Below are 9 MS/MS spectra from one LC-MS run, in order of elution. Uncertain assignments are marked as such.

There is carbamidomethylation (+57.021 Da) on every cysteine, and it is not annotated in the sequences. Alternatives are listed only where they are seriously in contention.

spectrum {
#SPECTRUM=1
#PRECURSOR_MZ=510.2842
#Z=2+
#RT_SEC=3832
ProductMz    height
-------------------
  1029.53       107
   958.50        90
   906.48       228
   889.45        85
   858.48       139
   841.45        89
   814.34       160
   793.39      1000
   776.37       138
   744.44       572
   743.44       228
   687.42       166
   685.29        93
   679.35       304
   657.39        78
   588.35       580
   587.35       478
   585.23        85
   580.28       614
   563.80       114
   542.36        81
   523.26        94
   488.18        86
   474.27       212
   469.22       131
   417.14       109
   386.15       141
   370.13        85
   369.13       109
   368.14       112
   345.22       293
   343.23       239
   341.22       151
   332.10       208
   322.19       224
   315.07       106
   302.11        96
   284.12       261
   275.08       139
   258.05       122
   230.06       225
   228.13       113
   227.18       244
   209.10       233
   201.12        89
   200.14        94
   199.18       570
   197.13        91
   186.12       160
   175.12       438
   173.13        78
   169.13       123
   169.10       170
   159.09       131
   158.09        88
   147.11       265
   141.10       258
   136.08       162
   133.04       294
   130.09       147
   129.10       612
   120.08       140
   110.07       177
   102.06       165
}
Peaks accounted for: 175.12: y1 +R, 523.26: y4 +NAY, 580.28: y5 +G, 679.35: y6 +V, 793.39: y7 +N, 906.48: y8 +L, 227.18: b2 +IL, 341.22: b3 +N, 158.09: y1-NH3, 776.37: y7-NH3, 889.45: y8-NH3, 199.18: a2, 136.08: Y immonium
Sequence: ILNVGNAYR
Certainty: 0.99
Modified residues: none; Precursor error: -2.1 ppm

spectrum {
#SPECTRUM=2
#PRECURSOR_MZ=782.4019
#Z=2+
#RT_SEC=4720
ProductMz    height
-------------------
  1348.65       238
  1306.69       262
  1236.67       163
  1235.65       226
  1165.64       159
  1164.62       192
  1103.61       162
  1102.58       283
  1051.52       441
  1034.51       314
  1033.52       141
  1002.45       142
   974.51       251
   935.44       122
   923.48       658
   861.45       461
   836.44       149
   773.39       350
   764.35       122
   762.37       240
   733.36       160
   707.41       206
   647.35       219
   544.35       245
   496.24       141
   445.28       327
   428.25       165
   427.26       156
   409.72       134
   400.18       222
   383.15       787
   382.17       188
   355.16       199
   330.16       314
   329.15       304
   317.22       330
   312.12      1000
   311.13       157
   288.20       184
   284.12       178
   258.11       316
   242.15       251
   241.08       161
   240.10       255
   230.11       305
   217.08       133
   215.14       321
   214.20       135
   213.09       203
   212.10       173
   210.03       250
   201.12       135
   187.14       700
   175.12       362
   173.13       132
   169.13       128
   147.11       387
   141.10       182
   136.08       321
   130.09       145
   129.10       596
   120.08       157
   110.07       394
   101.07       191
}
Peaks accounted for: 147.11: y1 +K, 647.35: y5, 762.37: y6 +D, 861.45: y7 +V, 974.51: y8 +I, 1102.58: y10 +GA, 1348.65: y12 +DM, 215.14: b2 +TI, 330.16: b3 +D, 129.10: y1-H2O, 130.09: y1-NH3, 187.14: a2, 773.39: parent-NH3 2+, 242.15: int GAI, 101.07: Q immonium
Sequence: TIDMGAIVDESQRK isolated at M+1
Certainty: 0.99
Modified residues: none

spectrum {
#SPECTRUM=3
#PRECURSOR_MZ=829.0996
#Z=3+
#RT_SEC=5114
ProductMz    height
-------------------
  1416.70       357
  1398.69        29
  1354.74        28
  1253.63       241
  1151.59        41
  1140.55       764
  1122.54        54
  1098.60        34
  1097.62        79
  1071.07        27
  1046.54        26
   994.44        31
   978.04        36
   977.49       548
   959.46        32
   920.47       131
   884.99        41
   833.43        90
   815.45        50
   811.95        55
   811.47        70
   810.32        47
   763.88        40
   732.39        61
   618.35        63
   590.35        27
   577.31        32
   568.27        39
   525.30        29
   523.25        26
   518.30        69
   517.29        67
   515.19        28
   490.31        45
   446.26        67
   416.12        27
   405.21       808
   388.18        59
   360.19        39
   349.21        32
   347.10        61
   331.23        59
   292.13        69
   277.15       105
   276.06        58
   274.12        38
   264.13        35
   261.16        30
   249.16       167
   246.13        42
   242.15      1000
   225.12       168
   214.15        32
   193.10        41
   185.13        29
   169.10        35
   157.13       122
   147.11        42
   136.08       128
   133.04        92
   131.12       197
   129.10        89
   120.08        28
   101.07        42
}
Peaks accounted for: 147.11: y1 +K, 261.16: y2 +N, 1097.62: y10, 1354.74: y12 +KE, 811.47: y15 2+ +PAV, 884.99: y16 2+ +F, 978.04: y18 2+ +SV, 1071.07: y20 2+ +DA, 185.13: b2 +AI, 129.10: y1-H2O, 157.13: a2, 120.08: F immonium, 133.04: C(cam) immonium
Sequence: AICDASVFPAVKEKGKPN[-17.0265]MVVNK
Certainty: 0.30

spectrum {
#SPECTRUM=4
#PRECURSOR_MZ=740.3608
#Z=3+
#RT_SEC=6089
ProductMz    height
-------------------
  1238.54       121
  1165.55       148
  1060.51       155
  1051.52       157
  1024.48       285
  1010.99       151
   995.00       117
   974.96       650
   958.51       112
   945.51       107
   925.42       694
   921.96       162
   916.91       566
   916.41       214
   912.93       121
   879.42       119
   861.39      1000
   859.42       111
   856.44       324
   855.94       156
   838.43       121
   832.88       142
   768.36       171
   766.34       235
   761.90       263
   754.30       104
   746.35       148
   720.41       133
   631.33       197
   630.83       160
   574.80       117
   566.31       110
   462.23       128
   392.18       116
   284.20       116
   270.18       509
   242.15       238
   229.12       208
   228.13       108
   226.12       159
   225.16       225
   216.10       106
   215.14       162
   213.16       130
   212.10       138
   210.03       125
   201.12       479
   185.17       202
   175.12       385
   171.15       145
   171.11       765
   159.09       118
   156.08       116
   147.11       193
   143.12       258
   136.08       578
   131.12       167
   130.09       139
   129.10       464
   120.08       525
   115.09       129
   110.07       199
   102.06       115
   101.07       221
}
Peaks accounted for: 175.12: y1 +R, 462.23: y4 +SAE, 566.31: y10 2+, 630.83: y11 2+ +E, 768.36: y13 2+ +CD, 832.88: y14 2+ +E, 861.39: y15 2+ +G, 925.42: y16 2+ +Q, 974.96: y17 2+ +V, 1024.48: y18 2+ +V, 171.11: b2 +VA, 270.18: b3 +V, 916.41: y16-H2O 2+, 916.91: y16-NH3 2+, 143.12: a2, 228.13: int VQ, 101.07: Q immonium, 102.06: E immonium
Sequence: VAVVQGECDELRSALESAER isolated at M+1
Certainty: 0.99
Modified residues: only the fixed ones

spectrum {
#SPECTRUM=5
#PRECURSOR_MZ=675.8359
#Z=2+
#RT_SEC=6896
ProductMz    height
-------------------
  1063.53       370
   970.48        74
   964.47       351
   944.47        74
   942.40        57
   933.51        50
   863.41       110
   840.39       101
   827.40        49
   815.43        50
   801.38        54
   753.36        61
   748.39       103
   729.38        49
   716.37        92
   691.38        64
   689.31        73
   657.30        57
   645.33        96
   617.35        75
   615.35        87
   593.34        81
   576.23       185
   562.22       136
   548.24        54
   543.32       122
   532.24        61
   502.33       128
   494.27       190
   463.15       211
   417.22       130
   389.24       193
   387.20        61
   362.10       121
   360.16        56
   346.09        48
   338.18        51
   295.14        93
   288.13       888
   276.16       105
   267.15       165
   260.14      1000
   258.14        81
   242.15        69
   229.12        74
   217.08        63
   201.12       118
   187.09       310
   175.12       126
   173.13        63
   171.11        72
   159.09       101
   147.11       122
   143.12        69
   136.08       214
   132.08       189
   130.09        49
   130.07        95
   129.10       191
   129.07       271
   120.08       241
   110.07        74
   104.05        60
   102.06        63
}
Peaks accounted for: 147.11: y1 +K, 276.16: y2 +E, 389.24: y3 +I, 502.33: y4 +I, 617.35: y5 +D, 748.39: y6 +M, 863.41: y7 +D, 964.47: y8 +T, 1063.53: y9 +V, 288.13: b2 +TW, 387.20: b3 +V, 129.10: y1-H2O, 130.09: y1-NH3, 258.14: y2-H2O, 260.14: a2, 173.13: int VT-CO, 201.12: int VT, 217.08: int TD, 229.12: int DI, 360.16: int MDI, 362.10: int DMD, 463.15: int TDMD, 102.06: E immonium, 104.05: M immonium, 159.09: W immonium
Sequence: TWVTDMDIIEK
Certainty: 0.99
Modified residues: none; Precursor error: +2.6 ppm

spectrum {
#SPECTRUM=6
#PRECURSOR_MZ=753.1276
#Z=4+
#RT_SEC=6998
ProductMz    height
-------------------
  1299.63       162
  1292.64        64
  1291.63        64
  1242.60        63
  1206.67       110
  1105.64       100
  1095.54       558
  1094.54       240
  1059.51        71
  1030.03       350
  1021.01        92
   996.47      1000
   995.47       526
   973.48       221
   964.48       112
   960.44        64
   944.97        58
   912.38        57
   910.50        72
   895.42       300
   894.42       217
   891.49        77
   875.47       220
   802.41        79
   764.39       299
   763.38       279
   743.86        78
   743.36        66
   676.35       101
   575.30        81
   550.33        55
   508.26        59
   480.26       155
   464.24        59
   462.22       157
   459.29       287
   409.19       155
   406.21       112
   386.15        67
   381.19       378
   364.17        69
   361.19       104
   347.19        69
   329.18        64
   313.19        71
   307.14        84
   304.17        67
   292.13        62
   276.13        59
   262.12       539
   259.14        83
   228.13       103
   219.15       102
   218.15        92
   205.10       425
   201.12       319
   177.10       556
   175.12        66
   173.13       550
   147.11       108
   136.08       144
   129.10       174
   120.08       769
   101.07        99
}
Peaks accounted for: 147.11: y1 +K, 459.29: y4 +PSK, 910.50: y8, 875.47: y15 2+, 292.13: b2 +YQ, 912.38: b7, 129.10: y1-H2O, 101.07: Q immonium, 120.08: F immonium, 136.08: Y immonium
Sequence: YQDWYGVAFKPCQLLLDHAKDPSKK isolated at M+2
Certainty: 0.60

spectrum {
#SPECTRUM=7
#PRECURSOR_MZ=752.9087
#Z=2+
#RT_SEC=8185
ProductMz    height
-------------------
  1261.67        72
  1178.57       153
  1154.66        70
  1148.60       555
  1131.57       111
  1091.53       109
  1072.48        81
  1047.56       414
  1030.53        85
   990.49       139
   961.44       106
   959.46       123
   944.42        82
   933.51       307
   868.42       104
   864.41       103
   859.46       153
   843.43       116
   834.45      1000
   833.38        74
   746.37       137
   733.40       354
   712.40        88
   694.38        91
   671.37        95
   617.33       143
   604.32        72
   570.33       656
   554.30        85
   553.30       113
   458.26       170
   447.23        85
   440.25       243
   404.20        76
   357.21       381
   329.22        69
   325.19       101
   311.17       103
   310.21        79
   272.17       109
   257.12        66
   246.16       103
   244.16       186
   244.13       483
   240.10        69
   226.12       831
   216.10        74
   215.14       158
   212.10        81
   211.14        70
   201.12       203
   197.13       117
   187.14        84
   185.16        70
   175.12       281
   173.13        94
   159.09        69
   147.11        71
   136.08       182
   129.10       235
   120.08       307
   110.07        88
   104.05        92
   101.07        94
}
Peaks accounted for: 175.12: y1 +R, 246.16: y2 +A, 570.33: y5 +PNL, 733.40: y6 +Y, 834.45: y7 +T, 933.51: y8 +V, 1047.56: y9 +N, 1148.60: y10 +T, 1261.67: y11 +L, 244.13: b2 +[+43.0058]-SI, 357.21: b3 +L, 458.26: b4 +T, 671.37: b6 +NV, 553.30: y5-NH3, 1030.53: y9-NH3, 1131.57: y10-NH3, 226.12: b2-H2O, 440.25: b4-H2O, 554.30: b5-H2O, 329.22: a3, 173.13: int VT-CO, 187.14: int LT-CO, 197.13: int LT-H2O, 201.12: int VT, 212.10: int PN, 215.14: int LT, 216.10: int TN, 325.19: int PNL, 136.08: Y immonium
Sequence: [+43.0058]-SILTNVTYPNLAR
Certainty: 0.90
Modified residues: carbamylation on the N-terminus; Precursor error: -1.1 ppm

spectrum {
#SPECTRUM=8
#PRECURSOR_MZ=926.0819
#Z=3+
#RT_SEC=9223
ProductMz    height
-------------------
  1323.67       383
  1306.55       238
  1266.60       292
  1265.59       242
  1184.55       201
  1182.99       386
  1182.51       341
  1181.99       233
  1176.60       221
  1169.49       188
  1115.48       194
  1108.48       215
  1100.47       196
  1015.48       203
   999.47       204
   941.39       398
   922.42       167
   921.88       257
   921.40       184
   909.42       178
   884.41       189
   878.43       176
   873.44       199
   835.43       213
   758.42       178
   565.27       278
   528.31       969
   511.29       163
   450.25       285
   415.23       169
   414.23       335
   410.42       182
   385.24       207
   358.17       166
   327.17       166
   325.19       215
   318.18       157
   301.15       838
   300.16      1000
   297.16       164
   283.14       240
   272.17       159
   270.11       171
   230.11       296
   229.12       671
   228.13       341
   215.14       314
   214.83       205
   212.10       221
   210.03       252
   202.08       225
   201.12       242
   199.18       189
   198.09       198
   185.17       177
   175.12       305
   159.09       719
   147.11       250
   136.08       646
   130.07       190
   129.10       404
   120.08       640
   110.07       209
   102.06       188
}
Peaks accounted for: 175.12: y1 +R, 450.25: y3 +QF, 565.27: y4 +D, 283.14: y4 2+, 941.39: y7 +TCD, 1169.49: y9 +EV, 1306.55: y10 +H, 1108.48: y17 2+, 1181.99: y18 2+ +F, 229.12: b2 +LD, 300.16: b3 +A, 1265.59: b11-H2O, 909.42: b15-NH3 2+, 201.12: a2, 102.06: E immonium, 110.07: H immonium, 120.08: F immonium, 136.08: Y immonium, 159.09: W immonium
Sequence: LDAIFNNFGQYWHEVTCDDQFR isolated at M+1
Certainty: 0.90
Modified residues: only the fixed ones

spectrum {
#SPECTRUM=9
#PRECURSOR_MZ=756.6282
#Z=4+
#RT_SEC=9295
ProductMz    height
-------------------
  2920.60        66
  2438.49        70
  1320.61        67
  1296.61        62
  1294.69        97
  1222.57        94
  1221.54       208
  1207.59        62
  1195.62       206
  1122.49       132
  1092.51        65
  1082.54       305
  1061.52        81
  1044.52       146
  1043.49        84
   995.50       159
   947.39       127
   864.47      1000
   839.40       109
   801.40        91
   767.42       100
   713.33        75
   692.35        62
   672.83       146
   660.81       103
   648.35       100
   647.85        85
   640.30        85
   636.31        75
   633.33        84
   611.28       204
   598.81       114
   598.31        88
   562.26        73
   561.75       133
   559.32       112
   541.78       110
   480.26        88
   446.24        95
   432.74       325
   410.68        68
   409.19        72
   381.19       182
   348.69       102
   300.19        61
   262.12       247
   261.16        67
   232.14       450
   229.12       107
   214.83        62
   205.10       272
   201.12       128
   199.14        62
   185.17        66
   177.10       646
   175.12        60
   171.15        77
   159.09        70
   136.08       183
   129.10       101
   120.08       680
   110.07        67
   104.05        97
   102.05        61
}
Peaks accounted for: 175.12: y1 +R, 232.14: y2 +G, 446.24: y4 +VD, 559.32: y5 +I, 348.69: y6 2+ +H, 767.42: y7 +A, 864.47: y8 +P, 432.74: y8 2+, 995.50: y9 +M, 1082.54: y10 +S, 541.78: y10 2+, 1195.62: y11 +L, 598.31: y11 2+, 1294.69: y12 +V, 647.85: y12 2+, 1207.59: y21 2+, 205.10: b2 +GF, 262.12: b3 +G, 409.19: b4 +F, 1043.49: b9, 562.26: b10-NH3 2+, 177.10: a2, 381.19: a4, 171.15: int VV-CO, 199.14: int VV, 201.12: int VT, 229.12: int EV, 300.19: int VLS, 633.33: int PAHIVD, 102.05: E immonium, 104.05: M immonium, 110.07: H immonium, 120.08: F immonium, 136.08: Y immonium, 598.81: y11 2+ iso1, 648.35: y12 2+ iso1
Sequence: GFGFVTYRDPSCLEVVLSMPAHIVDGR isolated at M+1
Certainty: 0.99
Modified residues: only the fixed ones

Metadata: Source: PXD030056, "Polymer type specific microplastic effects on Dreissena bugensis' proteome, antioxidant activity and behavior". The analysed material came from Dreissena rostriformis bugensis. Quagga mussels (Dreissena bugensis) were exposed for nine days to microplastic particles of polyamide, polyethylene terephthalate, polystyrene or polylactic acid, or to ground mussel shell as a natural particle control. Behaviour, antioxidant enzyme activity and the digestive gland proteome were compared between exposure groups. Conditions of this sample: material: digestive gland. Enzymatic digestion was performed using trypsin. Measurements were performed with Q Exactive HF-X as the instrument.